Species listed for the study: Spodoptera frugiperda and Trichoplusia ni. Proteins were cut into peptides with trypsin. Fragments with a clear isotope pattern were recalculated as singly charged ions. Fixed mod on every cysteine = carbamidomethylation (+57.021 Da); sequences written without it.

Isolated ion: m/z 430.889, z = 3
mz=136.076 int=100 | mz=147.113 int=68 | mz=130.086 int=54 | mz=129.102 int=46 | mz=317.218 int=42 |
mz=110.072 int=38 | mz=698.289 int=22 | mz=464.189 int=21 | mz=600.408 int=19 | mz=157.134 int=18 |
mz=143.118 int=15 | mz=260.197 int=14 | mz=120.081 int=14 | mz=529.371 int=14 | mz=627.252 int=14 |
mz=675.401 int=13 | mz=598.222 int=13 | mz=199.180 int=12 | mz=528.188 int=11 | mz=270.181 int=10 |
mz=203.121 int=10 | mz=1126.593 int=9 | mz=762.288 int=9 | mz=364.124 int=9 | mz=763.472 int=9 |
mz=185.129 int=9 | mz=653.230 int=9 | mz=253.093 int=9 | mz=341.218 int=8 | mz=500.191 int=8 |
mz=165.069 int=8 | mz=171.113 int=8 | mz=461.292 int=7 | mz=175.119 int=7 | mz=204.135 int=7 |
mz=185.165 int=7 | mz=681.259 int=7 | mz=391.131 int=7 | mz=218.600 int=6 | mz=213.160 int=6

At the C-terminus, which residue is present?
Lysine, symbol K.

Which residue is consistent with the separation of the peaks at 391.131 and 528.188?
The gap equals 137.057 and corresponds to histidine (H), which has a residue mass of 137.059.

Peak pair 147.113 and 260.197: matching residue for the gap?
They sit 113.084 apart, and that matches leucine or isoleucine (L/I) (residue mass 113.084).

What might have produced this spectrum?
1. M[Oxidation]QDHYAVLGIK (99%)

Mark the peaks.
m/z 147.113: y1
m/z 260.197: y2
m/z 317.218: y3
m/z 529.371: y5
m/z 600.408: y6
m/z 763.472: y7
m/z 391.131: b3
m/z 528.188: b4
m/z 762.288: b6
m/z 129.102: y1-H2O
m/z 130.086: y1-NH3
m/z 1126.593: y10-NH3
m/z 464.189: b4-CH4SO
m/z 627.252: b5-CH4SO
m/z 698.289: b6-CH4SO
m/z 500.191: a4
m/z 143.118: AV-CO internal
m/z 171.113: AV internal
m/z 185.165: VL-CO internal
m/z 213.160: VL internal
m/z 253.093: DH internal
m/z 270.181: VLG internal
m/z 341.218: AVLG internal
m/z 110.072: immonium H
m/z 136.076: immonium Y

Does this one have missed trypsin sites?
Missed sites: 0.

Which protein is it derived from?
DnaJ homolog subfamily C member 2 (SFRICE003487.2, A0A2H1VI51, Spodoptera frugiperda), residues 77 to 87 (not unique: other genes encoding it, 1).